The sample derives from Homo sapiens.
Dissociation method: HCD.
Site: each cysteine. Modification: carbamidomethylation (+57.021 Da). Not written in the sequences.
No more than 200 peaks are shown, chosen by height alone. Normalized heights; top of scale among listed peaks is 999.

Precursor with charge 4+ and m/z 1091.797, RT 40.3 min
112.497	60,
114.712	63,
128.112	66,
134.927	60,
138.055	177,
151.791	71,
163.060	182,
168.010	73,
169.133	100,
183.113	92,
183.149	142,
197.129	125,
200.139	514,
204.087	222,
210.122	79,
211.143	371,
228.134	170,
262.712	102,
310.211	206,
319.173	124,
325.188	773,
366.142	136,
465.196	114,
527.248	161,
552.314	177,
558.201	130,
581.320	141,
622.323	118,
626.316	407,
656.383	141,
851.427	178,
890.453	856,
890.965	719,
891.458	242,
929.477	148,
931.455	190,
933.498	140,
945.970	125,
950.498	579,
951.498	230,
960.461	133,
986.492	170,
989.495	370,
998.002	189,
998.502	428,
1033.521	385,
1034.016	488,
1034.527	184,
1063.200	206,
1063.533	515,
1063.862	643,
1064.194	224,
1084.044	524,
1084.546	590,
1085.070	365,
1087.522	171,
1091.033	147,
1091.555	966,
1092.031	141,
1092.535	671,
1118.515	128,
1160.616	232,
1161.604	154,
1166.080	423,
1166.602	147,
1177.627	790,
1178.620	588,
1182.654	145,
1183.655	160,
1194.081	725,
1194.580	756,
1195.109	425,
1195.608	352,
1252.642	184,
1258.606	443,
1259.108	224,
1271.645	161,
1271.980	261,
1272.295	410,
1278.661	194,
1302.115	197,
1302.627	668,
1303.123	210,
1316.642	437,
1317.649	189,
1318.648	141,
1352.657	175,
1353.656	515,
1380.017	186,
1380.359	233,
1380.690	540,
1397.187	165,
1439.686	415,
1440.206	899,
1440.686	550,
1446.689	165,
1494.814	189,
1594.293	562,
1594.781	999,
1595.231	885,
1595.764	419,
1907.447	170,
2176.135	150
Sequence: QVPVQPEATQVPLVSSTSEGYTASQPLYQPSHATEQRPQK - 90%
PTMs: none; Molecular formula: C190H299N53O65; Calculated mass: 4363.1721 Da; Explained intensity: 50%; Source protein: Caprin-1 (CAPRIN1, Q14444); Position in protein: 422-461
What each peak is:
169.133  int VP-CO
183.149  int PL-CO
197.129  int VP
200.139  a2
210.122  b2-H2O
211.143  int PL
228.134  b2
310.211  int VPL
325.188  b3
527.248  int PEATQ
552.314  b5
622.323  int PVQPEA
626.316  int PEATQV
656.383  y5
890.453  y15²⁺
945.970  y16-NH3²⁺
950.498  b9
951.498  b9 iso1
989.495  y17-NH3²⁺
998.002  y17²⁺
998.502  y17²⁺ iso1
1033.521  y18²⁺
1034.016  y18²⁺ iso1
1063.200  y29³⁺
1063.533  y29³⁺ iso1
1063.862  y29³⁺ iso2
1064.194  y29³⁺ iso3
1084.044  y19²⁺
1084.546  y19²⁺ iso1
1087.522  prec-NH3⁴⁺
1160.616  b11-NH3
1177.627  b11
1194.081  y21²⁺
1194.580  y21²⁺ iso1
1258.606  y22²⁺
1259.108  y22²⁺ iso1
1271.645  y35³⁺
1271.980  y35³⁺ iso1
1278.661  y11
1302.115  y23²⁺
1352.657  y24²⁺
1439.686  y26²⁺
1594.293  y29²⁺
1594.781  y29²⁺ iso1